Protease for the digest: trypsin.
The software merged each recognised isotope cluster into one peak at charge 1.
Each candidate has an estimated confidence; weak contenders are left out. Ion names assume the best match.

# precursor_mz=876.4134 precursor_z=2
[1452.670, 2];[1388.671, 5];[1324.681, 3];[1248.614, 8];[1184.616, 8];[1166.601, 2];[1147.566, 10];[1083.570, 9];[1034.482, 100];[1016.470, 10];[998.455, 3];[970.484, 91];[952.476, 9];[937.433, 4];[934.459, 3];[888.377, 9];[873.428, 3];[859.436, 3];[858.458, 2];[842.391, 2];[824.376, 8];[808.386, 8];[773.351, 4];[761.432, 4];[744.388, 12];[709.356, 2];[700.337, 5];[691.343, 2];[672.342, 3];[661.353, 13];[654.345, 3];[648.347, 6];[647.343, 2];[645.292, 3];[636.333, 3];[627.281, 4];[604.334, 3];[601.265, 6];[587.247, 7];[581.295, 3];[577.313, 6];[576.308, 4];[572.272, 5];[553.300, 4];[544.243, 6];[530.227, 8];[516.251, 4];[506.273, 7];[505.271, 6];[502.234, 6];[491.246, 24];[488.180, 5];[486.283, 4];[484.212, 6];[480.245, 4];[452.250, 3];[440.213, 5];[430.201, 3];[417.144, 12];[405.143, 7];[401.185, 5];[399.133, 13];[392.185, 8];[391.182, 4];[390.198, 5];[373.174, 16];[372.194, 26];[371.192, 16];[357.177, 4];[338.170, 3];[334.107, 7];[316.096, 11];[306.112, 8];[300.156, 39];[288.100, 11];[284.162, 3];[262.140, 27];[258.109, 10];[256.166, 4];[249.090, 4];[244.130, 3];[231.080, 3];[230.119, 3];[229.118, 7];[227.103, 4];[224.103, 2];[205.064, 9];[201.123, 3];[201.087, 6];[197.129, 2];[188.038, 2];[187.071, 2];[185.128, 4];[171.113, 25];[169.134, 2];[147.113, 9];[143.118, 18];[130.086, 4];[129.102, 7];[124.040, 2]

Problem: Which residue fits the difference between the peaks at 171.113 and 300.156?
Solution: The gap equals 129.043 and corresponds to glutamate (E), which has a residue mass of 129.043.

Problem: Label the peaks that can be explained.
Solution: y1 +K at 147.113 | y2 +D at 262.140 | y3 +Q at 390.198 | y4 +T at 491.246 | y5 +L at 604.334 | y6 +G at 661.353 | y7 +M[Oxidation] at 808.386 | y8 +E at 937.433 | y9 +P at 1034.482 | y10 +L at 1147.566 | y11 +T at 1248.614 | y13 +GM[Oxidation] at 1452.670 | b2 +VA at 171.113 | b3 +E at 300.156 | b4 +G at 357.177 | y1-H2O at 129.102 | y1-NH3 at 130.086 | y2-H2O at 244.130 | y3-NH3 at 373.174 | y7-CH4SO at 744.388 | y8-CH4SO at 873.428 | y9-CH4SO at 970.484 | y9-H2O at 1016.470 | y10-CH4SO at 1083.570 | y11-CH4SO at 1184.616 | y13-CH4SO at 1388.671 | b5-CH4SO at 440.213 | b6-H2O at 587.247 | b7-CH4SO at 654.345 | b7-H2O at 700.337 | a2 at 143.118 | internal EG at 187.071 | internal AE at 201.087 | internal GM[Oxidation] at 205.064 | internal PE at 227.103 | internal M[Oxidation]T-H2O at 231.080 | internal M[Oxidation]T at 249.090 | internal AEG at 258.109 | internal GM[Oxidation]T-H2O at 288.100 | internal GM[Oxidation]T at 306.112 | internal EGM[Oxidation]-H2O at 316.096 | internal EGM[Oxidation] at 334.107 | internal AEGM[Oxidation] at 405.143 | internal PEM[Oxidation]GL at 544.243 | internal PEM[Oxidation]GLT at 645.292

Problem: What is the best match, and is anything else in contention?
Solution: VAEGM[Oxidation]TLPEM[Oxidation]GLTQDK (0.99)

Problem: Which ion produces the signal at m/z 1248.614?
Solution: For m/z 1248.614, the assignment is y11: the last 11 residues (TLPEMGLTQDK), charge 1+.

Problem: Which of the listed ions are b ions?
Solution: b2, b3 and b4.